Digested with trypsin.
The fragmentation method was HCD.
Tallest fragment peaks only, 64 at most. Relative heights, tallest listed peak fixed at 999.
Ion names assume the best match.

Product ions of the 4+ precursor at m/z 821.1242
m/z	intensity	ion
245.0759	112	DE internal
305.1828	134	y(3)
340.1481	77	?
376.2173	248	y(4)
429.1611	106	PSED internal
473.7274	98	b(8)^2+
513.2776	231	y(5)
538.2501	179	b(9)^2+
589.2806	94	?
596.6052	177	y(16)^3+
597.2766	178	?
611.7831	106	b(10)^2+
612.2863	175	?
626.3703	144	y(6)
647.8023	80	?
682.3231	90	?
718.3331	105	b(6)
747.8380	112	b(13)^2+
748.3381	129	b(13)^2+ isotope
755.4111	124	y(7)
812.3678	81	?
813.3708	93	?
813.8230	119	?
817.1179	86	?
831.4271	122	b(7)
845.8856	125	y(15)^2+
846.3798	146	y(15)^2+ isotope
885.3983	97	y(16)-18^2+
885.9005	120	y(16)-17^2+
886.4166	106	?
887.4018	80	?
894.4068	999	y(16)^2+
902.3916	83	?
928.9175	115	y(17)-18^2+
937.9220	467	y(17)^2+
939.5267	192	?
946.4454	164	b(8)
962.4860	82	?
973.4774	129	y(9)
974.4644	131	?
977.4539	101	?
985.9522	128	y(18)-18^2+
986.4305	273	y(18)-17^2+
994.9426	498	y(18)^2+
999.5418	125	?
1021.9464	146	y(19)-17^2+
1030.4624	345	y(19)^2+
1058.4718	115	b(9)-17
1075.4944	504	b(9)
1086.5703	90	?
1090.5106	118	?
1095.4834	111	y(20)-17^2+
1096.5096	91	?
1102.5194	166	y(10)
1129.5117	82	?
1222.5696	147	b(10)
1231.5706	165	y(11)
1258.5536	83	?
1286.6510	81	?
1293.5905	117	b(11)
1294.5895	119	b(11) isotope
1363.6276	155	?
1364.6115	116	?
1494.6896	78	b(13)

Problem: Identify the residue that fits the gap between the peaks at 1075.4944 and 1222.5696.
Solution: The residue matching the gap of 147.0752 is phenylalanine (F), residue mass 147.0684.

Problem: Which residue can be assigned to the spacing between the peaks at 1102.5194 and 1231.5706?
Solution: The two peaks differ by 129.0512; this matches glutamate (E), residue mass 129.0426.

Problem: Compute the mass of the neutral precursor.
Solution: Neutral mass = 4 × (m/z − 1.00728) = 3280.468 Da.

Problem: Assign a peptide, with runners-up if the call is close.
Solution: TPFKDEIDEFANSPSEDKEESMEIHATGK (99%)